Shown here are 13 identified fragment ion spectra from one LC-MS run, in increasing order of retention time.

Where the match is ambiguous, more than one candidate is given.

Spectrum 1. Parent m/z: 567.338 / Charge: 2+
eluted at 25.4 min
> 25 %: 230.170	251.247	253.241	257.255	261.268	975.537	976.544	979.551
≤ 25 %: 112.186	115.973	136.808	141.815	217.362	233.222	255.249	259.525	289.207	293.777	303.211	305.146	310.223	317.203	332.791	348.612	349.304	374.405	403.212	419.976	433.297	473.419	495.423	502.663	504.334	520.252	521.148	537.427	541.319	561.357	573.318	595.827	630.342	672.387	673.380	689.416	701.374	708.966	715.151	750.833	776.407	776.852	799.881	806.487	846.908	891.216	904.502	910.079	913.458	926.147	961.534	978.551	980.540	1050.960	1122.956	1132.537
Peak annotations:
433.30  y2
504.33  y3
561.36  y4
689.42  y5
317.20  b1
573.32  b3
630.34  b4
701.37  b5
672.39  y5-NH3
289.21  a1
673.38  a5
230.17  intact tag
Call: [TMT6plex]-SQQGAGK[TMT6plex], 90%

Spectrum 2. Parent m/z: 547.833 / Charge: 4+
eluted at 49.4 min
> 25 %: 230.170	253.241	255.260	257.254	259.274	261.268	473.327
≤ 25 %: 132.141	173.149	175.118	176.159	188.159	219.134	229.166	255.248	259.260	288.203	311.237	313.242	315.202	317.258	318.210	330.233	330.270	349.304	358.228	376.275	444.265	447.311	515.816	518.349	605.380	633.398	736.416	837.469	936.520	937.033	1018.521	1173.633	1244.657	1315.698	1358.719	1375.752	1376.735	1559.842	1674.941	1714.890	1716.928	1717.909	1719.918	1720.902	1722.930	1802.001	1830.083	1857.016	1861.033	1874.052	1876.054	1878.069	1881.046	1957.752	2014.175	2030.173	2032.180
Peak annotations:
376.28  y1
473.33  y2
358.23  b1
1358.72  b8
330.23  a1
230.17  intact tag
Call: [TMT6plex]-QK[TMT6plex]AEEEANK[TMT6plex]PK[TMT6plex], 90%

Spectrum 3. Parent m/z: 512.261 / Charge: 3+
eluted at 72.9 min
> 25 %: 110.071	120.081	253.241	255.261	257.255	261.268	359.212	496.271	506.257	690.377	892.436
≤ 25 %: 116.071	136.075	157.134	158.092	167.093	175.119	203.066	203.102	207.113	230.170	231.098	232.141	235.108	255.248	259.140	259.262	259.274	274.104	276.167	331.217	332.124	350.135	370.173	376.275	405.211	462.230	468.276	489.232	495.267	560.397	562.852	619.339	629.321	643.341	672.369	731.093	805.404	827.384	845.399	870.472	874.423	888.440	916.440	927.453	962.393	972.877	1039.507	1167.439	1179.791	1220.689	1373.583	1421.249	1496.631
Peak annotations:
175.12  y1
276.17  y2
405.21  y3
506.26  y4
619.34  y5
690.38  y6
805.40  y7
892.44  y8
1039.51  y9
359.21  b1
496.27  b2
643.34  b3
845.40  b5
916.44  b6
158.09  y1-NH3
259.14  y2-NH3
489.23  y4-NH3
672.37  y6-H2O
874.42  y8-H2O
827.38  b5-H2O
331.22  a1
468.28  a2
888.44  a6
203.07  int(SD)
203.10  int(TE-CO)
207.11  int(FS-CO)
231.10  int(TE)
235.11  int(FS)
274.10  int(SDA)
332.12  int(FSD-H2O)
350.14  int(FSD)
110.07  imm H
120.08  imm F
230.17  intact tag
Call: [TMT6plex]-EHFSDAITETR, 99%

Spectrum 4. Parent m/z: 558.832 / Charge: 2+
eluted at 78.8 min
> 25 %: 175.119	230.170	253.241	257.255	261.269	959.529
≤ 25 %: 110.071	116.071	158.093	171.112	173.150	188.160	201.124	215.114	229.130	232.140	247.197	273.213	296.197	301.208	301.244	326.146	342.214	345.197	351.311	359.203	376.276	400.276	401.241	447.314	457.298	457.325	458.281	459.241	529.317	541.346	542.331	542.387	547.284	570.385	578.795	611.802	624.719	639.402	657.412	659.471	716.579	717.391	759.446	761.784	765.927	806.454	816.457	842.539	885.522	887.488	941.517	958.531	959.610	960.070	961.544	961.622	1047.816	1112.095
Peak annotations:
175.12  y1
232.14  y2
547.28  y5
717.39  y7
359.20  y7(2+)
816.46  y8
301.21  b1
400.28  b2
457.30  b3
570.39  b4
657.41  b5
885.52  b7
158.09  y1-NH3
215.11  y2-NH3
639.40  b5-H2O
273.21  a1
542.39  a4
230.17  intact tag
Call: [TMT6plex]-AVGISVEGR, 99%

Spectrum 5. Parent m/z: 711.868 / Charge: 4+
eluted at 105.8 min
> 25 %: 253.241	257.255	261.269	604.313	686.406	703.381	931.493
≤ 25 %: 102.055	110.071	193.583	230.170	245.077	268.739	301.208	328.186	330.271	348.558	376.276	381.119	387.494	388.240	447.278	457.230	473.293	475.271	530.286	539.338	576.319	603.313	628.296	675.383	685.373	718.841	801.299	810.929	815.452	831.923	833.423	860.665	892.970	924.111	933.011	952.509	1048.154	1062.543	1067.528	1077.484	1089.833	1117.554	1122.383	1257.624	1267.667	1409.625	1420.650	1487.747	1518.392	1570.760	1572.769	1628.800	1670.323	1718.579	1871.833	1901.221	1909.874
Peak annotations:
376.28  y1
539.34  y2
686.41  y3
815.45  y4
952.51  y5
1067.53  y6
892.97  y11(2+)
301.21  b1
388.24  b2
475.27  b3
604.31  b4
703.38  b5
931.49  b7
1117.55  b9
1420.65  b12
1062.54  y14-H2O(2+)
685.37  b5-H2O
447.28  a3
576.32  a4
675.38  a5
245.08  int(DE)
328.19  int(VLD)
457.23  int(EVLD)
473.29  int(DK[TMT6plex])
102.06  imm E
110.07  imm H
230.17  intact tag
Call: [TMT6plex]-ASSEVLDEGSTDK[TMT6plex]DHEFYK[TMT6plex], 99%

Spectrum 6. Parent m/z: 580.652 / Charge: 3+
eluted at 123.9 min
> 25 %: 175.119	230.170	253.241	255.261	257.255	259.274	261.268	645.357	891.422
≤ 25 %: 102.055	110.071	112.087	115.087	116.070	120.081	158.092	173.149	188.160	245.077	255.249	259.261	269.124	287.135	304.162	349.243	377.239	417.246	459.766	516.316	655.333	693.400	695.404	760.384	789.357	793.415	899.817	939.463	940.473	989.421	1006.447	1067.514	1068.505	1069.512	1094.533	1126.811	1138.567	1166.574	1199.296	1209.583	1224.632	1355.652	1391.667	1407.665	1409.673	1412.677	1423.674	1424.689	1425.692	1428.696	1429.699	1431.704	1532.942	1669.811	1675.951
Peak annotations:
175.12  y1
304.16  y2
417.25  y3
516.32  y4
645.36  y5
760.38  y6
891.42  y7
1006.45  y8
377.24  b1
1224.63  b6
158.09  y1-NH3
287.14  y2-NH3
989.42  y8-NH3
349.24  a1
102.06  imm E
112.09  imm R-NH3
120.08  imm F
230.17  intact tag
Call: [TMT6plex]-FK[TMT6plex]DMDEVLER, 99%

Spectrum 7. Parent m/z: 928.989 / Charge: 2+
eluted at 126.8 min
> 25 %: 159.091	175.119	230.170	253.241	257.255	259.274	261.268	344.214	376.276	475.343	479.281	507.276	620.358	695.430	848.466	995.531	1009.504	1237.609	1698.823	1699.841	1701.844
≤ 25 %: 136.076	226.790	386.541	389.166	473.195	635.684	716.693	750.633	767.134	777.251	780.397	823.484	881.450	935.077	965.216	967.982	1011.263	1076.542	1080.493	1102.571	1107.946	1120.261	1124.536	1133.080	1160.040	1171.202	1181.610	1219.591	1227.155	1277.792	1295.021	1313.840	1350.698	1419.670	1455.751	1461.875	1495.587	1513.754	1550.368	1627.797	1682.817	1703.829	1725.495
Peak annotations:
175.12  y1
780.40  y7
881.45  y8
1009.50  y9
1124.54  y10
1237.61  y11
1350.70  y12
1513.75  y13
344.21  b1
507.28  b2
620.36  b3
848.47  b5
1219.59  y11-H2O
479.28  a2
136.08  imm Y
230.17  intact tag
Call: [TMT6plex]-NYILDQTNVYASAR, 99%

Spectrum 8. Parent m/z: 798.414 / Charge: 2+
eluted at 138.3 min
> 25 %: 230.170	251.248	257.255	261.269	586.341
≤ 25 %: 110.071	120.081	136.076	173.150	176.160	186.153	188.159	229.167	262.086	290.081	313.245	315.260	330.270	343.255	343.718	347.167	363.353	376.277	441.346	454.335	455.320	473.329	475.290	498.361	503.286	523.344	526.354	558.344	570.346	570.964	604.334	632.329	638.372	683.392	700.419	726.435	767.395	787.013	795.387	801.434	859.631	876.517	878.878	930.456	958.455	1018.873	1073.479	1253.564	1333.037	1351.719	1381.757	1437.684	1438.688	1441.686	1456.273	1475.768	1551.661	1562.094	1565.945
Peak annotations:
376.28  y1
523.34  y2
638.37  y3
801.43  y4
1253.56  y7
343.26  b1
503.29  b2
632.33  b3
795.39  b4
958.46  b5
1073.48  b6
315.26  a1
475.29  a2
604.33  a3
767.40  a4
930.46  a5
120.08  imm F
136.08  imm Y
230.17  intact tag
Call: [TMT6plex]-IC[Carbamidomethyl]EYYDFK[TMT6plex], 99%

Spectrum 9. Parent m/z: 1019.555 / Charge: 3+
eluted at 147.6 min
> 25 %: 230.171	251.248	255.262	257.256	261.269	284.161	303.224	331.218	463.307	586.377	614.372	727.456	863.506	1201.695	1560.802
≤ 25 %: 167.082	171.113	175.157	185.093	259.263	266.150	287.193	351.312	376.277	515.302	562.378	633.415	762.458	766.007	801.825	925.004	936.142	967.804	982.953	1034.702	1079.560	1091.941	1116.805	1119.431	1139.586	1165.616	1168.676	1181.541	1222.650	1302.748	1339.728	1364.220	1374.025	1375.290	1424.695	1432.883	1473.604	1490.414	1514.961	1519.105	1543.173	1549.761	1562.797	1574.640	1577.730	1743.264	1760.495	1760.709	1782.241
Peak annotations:
376.28  y1
463.31  y2
562.38  y3
633.42  y4
762.46  y5
863.51  y6
1201.70  y10
1302.75  y11
1165.62  y21(2+)
331.22  b1
515.30  b3
614.37  b4
727.46  b5
1339.73  b11
1139.59  b21-NH3(2+)
303.22  a1
586.38  a4
266.15  int(PSV-H2O)
284.16  int(PSV)
230.17  intact tag
Call: [TMT6plex]-TPSVIPTLEGDSGRDTPAAVTEAVSK[TMT6plex], 99%

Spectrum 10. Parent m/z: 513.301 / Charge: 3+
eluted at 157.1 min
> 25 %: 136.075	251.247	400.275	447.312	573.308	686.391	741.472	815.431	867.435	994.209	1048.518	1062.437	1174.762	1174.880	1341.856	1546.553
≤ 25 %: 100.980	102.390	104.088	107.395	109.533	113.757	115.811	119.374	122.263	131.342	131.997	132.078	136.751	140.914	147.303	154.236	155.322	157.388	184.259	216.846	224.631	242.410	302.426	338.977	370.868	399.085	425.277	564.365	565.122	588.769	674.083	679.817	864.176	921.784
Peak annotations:
447.31  y2
573.31  b3
686.39  b4
815.43  b5
136.08  imm Y
Call: [TMT6plex]-DIDLEYLAK[TMT6plex], 95%

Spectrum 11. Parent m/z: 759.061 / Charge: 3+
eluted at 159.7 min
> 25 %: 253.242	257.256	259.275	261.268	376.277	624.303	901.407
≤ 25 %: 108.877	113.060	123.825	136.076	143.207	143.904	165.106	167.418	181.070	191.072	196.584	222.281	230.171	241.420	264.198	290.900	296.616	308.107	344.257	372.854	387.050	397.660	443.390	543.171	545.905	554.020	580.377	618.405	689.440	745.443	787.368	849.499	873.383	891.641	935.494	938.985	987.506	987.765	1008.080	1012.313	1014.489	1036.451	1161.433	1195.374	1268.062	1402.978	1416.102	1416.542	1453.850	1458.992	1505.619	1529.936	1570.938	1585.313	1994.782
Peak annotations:
376.28  y1
618.41  y3
689.44  y4
624.30  b3
787.37  b4
901.41  b5
1014.49  b6
136.08  imm Y
230.17  intact tag
Call: [TMT6plex]-YC[Carbamidomethyl]AYNIGDESAIAELK[TMT6plex], 90%

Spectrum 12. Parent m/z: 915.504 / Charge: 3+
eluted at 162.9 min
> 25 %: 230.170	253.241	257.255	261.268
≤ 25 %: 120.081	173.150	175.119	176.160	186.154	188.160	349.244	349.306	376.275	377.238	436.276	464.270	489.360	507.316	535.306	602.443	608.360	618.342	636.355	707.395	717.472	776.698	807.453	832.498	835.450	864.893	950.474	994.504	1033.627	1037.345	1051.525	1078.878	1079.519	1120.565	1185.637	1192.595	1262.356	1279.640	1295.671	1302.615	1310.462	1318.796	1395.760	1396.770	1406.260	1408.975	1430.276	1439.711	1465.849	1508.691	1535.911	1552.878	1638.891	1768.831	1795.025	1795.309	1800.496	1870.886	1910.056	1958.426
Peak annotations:
376.28  y1
489.36  y2
602.44  y3
717.47  y4
832.50  y5
1318.80  y7
1795.03  y11
1910.06  y12
377.24  b1
464.27  b2
535.31  b3
636.36  b4
707.40  b5
835.45  b6
950.47  b7
1079.52  b8
1192.60  b9
1279.64  b10
618.34  b4-H2O
349.24  a1
436.28  a2
507.32  a3
608.36  a4
807.45  a6
1051.53  a8
120.08  imm F
230.17  intact tag
Call: [TMT6plex]-FSATAQDELSFEK[TMT6plex]DDILK[TMT6plex], 99%

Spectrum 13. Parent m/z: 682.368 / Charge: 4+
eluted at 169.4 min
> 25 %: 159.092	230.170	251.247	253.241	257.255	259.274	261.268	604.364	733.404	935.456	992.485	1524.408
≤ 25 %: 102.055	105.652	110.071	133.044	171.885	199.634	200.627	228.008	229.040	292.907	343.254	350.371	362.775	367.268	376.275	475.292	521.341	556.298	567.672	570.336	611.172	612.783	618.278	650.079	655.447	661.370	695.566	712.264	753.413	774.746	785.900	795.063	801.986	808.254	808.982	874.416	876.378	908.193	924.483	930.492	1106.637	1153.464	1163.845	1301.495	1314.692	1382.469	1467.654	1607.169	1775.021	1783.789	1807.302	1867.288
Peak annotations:
376.28  y1
1106.64  y5
343.25  b1
604.36  b3
733.40  b4
935.46  b6
992.49  b7
102.06  imm E
159.09  imm W
230.17  intact tag
Call: [TMT6plex]-LFNESDGVETWIDEK[TMT6plex]EK[TMT6plex], 90%

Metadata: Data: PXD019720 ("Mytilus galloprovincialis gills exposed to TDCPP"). Sample species: Mytilus galloprovincialis. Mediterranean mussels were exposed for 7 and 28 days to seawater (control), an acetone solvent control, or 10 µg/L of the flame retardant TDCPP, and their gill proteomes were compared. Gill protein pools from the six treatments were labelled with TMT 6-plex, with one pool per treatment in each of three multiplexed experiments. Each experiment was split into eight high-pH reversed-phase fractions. Sample details: run type: fraction series; material: gills; mixed conditions: control, solvent control (acetone) and TDCPP 10 µg/L at 7 and 28 days; extract: high pH reversed-phase peptide fraction; fraction: fraction 4. Protein cleavage by trypsin. These spectra were measured on LTQ Orbitrap Elite.